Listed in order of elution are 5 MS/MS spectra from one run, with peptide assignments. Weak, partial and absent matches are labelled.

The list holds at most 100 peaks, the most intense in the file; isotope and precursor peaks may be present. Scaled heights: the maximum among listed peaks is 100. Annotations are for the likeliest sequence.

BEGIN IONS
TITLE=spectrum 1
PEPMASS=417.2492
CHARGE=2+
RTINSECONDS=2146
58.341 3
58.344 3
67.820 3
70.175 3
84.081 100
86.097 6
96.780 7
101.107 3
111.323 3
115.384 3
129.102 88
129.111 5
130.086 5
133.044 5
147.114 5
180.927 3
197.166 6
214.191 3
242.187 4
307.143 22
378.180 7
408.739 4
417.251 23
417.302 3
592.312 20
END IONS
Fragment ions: 84.081: imm K-NH3 | 86.097: imm L/I | 101.107: a1 | 129.102: y1-H2O | 130.086: y1-NH3 | 133.044: imm C(cam) | 147.114: y1 | 214.191: a2 | 242.187: b2 | 307.143: y2 | 378.180: y3 | 408.739: precursor-NH3++ | 417.251: precursor++ | 592.312: y5
Leading candidate: KITLAC(cam)K
Confidence: 99%
Other possibilities: none found

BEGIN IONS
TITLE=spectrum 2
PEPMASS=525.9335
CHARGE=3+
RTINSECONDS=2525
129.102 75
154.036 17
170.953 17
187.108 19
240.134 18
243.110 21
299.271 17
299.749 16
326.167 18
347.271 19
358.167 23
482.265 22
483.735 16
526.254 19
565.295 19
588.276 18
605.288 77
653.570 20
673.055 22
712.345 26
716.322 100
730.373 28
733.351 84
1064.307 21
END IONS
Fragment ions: 129.102: y1-H2O | 240.134: b2-H2O | 243.110: int(NQ) | 358.167: y6-H2O++ | 482.265: b4-H2O | 605.288: y5 | 712.345: b6-H2O | 716.322: y6-NH3 | 730.373: b6 | 733.351: y6
Leading candidate: EKELTELQENQSK
Confidence: 90%
Other possibilities: none found

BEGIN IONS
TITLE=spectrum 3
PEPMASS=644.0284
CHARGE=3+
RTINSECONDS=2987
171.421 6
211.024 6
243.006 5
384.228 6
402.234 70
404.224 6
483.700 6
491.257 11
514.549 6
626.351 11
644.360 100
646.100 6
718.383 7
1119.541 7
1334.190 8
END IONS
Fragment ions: 404.224: y4 | 491.257: y5 | 718.383: y7 | 1119.541: y11
Leading candidate: KKQSLILTNGENLSTGAR
Confidence: 60%
Other possibilities: none found

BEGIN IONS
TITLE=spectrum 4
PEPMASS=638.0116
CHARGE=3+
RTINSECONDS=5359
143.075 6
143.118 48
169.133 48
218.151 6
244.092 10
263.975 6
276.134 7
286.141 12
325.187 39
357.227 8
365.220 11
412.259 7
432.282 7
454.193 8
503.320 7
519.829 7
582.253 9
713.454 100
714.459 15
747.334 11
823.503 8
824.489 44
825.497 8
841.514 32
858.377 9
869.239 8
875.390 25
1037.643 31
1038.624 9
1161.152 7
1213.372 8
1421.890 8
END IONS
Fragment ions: 143.118: a2 | 218.151: y2 | 244.092: int(DQ) | 276.134: int(FQ) | 286.141: b3 | 325.187: int(QPV) | 357.227: y7++ | 412.259: y8-H2O++ | 432.282: y4 | 454.193: b5-NH3 | 503.320: y5 | 582.253: b6-H2O | 713.454: y7 | 714.459: y7 13C | 747.334: b7 | 823.503: y8-H2O | 824.489: y8-NH3 | 825.497: y8-NH3 13C | 841.514: y8 | 858.377: b8-NH3 | 875.390: b8 | 1037.643: y10
Leading candidate: GIDQGEFQPVQPLATIAK
Confidence: 90%
Other possibilities: none found

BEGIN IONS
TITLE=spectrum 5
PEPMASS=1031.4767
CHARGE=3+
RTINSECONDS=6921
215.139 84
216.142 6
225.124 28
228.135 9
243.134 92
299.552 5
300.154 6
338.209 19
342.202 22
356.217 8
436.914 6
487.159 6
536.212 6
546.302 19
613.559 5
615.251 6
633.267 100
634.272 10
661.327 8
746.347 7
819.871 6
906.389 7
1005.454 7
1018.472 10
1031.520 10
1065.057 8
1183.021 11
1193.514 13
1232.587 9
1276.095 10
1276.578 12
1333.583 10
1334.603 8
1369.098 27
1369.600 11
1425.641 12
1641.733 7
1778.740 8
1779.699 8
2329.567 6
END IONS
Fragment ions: 215.139: a2 | 216.142: a2 13C | 225.124: b2-H2O | 243.134: b2 | 300.154: int(IAD) | 338.209: b3-H2O | 356.217: b3 | 487.159: int(PNC(cam)D) | 536.212: y4 | 615.251: y5-H2O | 633.267: y5 | 634.272: y5 13C | 746.347: y6 | 906.389: y7 | 1005.454: y8 | 1183.021: y20++ | 1193.514: y10 | 1333.583: y23++ | 1369.098: y24++ | 1369.600: y24++ 13C | 1425.641: y25++ | 1778.740: y14
Leading candidate: EIIADSVETVVSAHWFDGMVC(cam)IPNC(cam)DK
Confidence: 90%
Other possibilities: none found

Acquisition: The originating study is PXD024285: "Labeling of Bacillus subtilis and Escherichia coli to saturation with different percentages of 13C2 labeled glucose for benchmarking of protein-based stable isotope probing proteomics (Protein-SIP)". Species listed for the study: Escherichia coli and Bacillus subtilis subsp. subtilis 6051-HGW. The sample: strain: ATCC 6051; material: cells; medium: Bacillus minimal medium with glucose; treatment: glucose-2-13C labeling; dose: 0% 13C2 glucose (natural abundance). The peptides result from digestion with trypsin. The mass spectrometer used was Q Exactive Plus, with HCD as the fragmentation method.